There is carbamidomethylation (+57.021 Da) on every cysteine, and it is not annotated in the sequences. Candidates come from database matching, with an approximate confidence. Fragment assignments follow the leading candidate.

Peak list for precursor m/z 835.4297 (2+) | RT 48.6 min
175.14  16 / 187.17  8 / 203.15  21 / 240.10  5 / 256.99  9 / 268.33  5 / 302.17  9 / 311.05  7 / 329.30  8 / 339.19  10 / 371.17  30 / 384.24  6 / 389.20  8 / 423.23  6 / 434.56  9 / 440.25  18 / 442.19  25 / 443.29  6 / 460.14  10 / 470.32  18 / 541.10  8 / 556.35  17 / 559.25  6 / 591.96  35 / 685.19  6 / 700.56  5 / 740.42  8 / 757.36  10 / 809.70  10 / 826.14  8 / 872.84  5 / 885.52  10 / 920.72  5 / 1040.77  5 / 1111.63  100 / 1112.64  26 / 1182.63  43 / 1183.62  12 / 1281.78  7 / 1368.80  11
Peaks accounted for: 440.25 [y3]; 700.56 [y5]; 757.36 [y6]; 885.52 [y7]; 1111.63 [y9]; 556.35 [y9^2]; 1182.63 [y10]; 591.96 [y10^2]; 1281.78 [y11]; 1368.80 [y12]; 685.19 [y12^2]; 203.15 [b2]; 302.17 [b3]; 389.20 [b4]; 559.25 [b6]; 423.23 [y3-NH3]; 740.42 [y6-NH3]; 371.17 [b4-H2O]; 470.32 [b5-H2O]; 460.14 [a5]; 175.14 [y1 or a2]; 1112.64 [y9 13C]; 1183.62 [y10 13C]
Match: AMVSVAPEQGFIHQR
Match confidence: confident, 99%
Alternatives: none found
PTMs: none; Elemental formula: C73H116N22O21S; Theoretical neutral mass: 1668.8406 Da; Error: +2.5 ppm; Share of listed intensity explained: 75%; Cleavages seen: 9 of 14; Order not fixed by the main ion series: A1-M2, P7-E8, F11-I12, H13-R15

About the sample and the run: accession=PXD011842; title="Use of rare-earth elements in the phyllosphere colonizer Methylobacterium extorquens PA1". Taxonomy: Methylorubrum extorquens PA1. Sample details: strain: PA1; material: bacterial cells; setting: in planta (Arabidopsis thaliana phyllosphere). The protease here was trypsin. How were the spectra acquired? On Orbitrap Fusion, using HCD. Fragment m/z values are accurate only to about 0.5.